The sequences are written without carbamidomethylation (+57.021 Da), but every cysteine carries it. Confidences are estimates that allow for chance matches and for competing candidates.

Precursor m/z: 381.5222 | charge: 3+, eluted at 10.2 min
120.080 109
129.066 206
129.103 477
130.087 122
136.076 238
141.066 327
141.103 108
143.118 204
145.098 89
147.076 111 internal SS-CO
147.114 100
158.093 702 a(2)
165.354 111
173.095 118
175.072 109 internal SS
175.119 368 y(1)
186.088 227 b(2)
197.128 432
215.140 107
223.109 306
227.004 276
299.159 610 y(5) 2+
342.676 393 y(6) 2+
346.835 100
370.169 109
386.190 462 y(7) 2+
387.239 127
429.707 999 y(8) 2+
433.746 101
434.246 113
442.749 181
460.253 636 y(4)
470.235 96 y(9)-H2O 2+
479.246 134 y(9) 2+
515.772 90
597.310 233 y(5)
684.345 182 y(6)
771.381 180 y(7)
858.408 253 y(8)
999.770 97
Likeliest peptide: NAVSSSHGLDR, 99%
PTMs: none
Bond coverage: 7 of 10
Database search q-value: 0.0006
Protein: Histone acetyltransferase KAT6A (KAT6A, Q92794)
Location: 34-44
Measured neutral mass: 1141.545 Da

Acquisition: Derived from Homo sapiens. Protein cleavage by trypsin. Mass spectrometer: Orbitrap Exploris 480. Fragmentation method: HCD.